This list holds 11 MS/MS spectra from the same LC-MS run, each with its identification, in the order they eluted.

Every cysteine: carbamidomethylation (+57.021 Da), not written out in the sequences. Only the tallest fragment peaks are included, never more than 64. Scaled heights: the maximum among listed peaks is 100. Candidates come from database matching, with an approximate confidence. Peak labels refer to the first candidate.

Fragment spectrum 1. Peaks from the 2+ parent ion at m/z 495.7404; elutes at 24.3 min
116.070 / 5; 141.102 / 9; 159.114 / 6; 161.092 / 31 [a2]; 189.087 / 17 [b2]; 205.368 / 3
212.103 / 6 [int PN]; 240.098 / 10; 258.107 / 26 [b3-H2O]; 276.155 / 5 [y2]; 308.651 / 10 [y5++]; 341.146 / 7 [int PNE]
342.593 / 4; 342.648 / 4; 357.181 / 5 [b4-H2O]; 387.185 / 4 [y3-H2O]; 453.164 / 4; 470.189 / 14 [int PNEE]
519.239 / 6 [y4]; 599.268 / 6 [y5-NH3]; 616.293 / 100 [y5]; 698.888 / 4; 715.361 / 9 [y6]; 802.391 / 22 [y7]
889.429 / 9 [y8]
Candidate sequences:
1) TSSVPNEEK: 0.99

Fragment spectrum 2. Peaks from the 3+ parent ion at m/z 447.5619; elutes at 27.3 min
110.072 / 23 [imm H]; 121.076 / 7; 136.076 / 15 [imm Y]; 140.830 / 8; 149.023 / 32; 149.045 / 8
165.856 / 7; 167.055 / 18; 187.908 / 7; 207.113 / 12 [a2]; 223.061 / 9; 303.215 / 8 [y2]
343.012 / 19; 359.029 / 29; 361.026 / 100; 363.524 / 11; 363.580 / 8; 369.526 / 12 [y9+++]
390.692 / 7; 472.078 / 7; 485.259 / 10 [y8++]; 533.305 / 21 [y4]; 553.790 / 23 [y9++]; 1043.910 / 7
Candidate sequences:
1) AYHGEHLTEKR: 0.90

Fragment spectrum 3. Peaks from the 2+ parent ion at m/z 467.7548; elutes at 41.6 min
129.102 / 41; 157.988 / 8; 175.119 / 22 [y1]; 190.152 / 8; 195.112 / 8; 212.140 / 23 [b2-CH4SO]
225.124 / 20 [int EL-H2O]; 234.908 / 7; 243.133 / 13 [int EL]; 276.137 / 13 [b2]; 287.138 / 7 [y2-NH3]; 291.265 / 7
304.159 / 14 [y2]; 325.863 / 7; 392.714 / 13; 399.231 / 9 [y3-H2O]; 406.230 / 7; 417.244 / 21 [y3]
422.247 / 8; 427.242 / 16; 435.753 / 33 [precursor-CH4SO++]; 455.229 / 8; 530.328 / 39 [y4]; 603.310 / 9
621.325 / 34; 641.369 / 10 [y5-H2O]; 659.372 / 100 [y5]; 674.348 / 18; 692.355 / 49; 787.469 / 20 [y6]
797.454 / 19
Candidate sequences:
1) M(+15.99)KELLER: 0.99

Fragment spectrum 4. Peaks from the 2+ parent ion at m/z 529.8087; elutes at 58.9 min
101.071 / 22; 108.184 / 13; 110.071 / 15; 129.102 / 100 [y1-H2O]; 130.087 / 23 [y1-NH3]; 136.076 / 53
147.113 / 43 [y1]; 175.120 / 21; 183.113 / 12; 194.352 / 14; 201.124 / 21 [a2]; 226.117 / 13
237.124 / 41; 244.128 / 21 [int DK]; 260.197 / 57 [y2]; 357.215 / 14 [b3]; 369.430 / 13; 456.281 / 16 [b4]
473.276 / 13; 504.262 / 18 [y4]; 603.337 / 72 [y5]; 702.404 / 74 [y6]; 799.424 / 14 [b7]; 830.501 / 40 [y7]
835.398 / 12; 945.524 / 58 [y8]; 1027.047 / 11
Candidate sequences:
1) IDKVVEDLK: 0.99

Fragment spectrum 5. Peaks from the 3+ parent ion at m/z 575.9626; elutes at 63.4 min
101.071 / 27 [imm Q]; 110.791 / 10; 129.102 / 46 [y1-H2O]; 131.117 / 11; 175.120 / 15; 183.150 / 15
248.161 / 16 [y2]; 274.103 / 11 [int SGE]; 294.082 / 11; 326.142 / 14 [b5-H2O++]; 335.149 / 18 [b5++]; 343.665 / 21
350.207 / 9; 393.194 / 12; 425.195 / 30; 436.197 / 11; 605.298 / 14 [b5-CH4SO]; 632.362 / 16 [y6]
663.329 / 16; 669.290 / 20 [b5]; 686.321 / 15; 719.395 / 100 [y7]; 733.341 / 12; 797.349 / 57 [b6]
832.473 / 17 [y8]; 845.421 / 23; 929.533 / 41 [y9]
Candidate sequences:
1) KYETM(+15.99)QPLSGEVVTK: 0.90

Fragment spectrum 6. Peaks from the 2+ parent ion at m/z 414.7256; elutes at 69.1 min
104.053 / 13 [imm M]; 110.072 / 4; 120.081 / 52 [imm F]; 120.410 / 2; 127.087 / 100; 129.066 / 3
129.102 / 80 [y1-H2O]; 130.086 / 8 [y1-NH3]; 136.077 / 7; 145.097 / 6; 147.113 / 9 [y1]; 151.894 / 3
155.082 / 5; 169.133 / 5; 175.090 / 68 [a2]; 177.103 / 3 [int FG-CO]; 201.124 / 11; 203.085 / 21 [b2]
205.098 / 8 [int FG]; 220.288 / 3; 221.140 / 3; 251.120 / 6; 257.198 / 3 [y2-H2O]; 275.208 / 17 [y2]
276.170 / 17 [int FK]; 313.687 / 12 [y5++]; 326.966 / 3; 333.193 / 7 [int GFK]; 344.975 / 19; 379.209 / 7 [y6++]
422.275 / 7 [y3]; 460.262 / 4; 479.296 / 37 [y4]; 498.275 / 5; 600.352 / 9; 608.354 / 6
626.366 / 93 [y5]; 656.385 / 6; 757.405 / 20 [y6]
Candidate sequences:
1) AMFGFKK: 0.99

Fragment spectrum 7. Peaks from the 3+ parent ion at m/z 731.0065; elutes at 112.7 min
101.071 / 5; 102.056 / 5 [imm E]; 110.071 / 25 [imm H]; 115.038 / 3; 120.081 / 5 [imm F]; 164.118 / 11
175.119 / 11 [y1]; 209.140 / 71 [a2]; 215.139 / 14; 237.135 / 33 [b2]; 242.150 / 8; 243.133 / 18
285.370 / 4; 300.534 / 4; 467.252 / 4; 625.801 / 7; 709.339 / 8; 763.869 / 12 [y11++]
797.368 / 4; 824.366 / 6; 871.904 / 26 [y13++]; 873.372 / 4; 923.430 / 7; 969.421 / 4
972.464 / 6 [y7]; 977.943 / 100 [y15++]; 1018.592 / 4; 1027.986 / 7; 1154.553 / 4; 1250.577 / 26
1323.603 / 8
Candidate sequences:
1) HVPDSEWPRDYEFMNIR: 0.90

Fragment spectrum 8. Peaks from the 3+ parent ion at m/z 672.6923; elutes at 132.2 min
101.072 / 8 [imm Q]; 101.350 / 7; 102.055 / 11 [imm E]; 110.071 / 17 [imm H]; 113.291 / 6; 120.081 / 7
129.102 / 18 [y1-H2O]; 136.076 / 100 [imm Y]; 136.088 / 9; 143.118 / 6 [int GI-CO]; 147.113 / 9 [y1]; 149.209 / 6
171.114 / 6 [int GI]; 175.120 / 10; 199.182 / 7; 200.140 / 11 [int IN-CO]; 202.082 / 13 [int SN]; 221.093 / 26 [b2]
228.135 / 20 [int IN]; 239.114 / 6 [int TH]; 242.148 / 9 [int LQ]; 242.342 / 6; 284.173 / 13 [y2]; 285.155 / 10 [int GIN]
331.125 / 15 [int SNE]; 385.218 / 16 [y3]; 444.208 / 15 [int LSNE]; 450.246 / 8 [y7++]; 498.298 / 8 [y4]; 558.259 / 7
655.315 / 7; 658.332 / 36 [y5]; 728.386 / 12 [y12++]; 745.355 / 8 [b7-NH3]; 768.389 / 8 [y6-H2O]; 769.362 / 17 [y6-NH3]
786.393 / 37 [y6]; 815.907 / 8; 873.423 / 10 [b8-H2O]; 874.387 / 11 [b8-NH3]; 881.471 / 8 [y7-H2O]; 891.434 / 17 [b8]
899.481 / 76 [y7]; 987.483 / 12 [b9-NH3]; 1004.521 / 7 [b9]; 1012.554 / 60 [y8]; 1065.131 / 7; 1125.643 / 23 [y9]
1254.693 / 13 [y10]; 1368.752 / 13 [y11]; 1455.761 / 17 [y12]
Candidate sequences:
1) YGINLSNELILQCLTHK: 0.99

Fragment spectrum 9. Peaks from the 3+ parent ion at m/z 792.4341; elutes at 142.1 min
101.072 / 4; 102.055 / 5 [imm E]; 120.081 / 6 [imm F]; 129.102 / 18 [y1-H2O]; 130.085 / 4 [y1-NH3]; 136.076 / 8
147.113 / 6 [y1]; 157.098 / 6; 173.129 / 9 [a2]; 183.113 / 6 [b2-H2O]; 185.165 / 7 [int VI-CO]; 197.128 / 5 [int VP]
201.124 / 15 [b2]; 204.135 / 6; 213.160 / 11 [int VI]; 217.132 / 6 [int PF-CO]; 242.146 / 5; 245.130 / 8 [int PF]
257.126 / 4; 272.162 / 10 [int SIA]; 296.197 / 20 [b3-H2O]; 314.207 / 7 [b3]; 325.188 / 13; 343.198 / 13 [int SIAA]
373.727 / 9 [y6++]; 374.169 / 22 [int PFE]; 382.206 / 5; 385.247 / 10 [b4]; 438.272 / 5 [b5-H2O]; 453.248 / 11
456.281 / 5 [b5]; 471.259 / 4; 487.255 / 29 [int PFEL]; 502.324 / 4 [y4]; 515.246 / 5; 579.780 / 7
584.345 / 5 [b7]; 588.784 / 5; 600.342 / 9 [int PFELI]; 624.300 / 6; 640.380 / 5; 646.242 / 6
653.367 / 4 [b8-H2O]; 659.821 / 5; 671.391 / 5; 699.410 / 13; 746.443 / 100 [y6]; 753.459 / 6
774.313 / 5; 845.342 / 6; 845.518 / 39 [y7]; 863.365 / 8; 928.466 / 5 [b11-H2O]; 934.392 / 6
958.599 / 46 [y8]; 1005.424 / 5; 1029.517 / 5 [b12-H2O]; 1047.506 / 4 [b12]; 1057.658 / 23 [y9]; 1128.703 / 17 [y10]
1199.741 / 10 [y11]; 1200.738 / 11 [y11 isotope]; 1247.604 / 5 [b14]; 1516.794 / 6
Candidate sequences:
1) ISIAAGASAGM(+15.99)TEAAVIVPFELIK: 0.99

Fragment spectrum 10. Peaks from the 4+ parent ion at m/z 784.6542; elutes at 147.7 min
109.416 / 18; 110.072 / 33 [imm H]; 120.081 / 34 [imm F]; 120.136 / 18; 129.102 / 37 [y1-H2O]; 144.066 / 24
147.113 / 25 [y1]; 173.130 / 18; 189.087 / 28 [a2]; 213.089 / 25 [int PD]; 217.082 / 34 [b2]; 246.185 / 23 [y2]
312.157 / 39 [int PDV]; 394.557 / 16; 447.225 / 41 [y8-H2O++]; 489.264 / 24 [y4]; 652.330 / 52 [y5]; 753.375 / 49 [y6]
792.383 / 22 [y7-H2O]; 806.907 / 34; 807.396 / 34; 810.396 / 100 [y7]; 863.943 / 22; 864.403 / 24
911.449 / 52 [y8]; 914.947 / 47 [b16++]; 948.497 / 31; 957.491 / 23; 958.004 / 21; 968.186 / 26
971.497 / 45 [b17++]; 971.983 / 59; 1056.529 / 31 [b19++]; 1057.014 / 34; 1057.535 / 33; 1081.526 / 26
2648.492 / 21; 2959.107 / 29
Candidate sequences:
1) DTPDVLKEYLSDFHPAIIGLTGTYDQVK: 0.90

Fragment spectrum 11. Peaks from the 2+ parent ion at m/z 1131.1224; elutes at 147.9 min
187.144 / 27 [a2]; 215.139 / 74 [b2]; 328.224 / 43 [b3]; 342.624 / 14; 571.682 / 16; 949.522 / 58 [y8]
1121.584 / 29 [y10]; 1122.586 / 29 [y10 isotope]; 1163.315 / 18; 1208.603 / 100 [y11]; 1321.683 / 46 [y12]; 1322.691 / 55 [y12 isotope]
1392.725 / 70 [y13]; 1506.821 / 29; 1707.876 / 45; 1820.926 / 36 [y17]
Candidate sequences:
1) TLLINSNLAISGDGFTWLVAR: 0.90

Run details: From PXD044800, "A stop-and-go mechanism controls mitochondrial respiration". Sample: Saccharomyces cerevisiae. Conditions of this sample: material: mitochondria. Protein digestion was performed with trypsin. For these measurements the instrument was Orbitrap Exploris 480.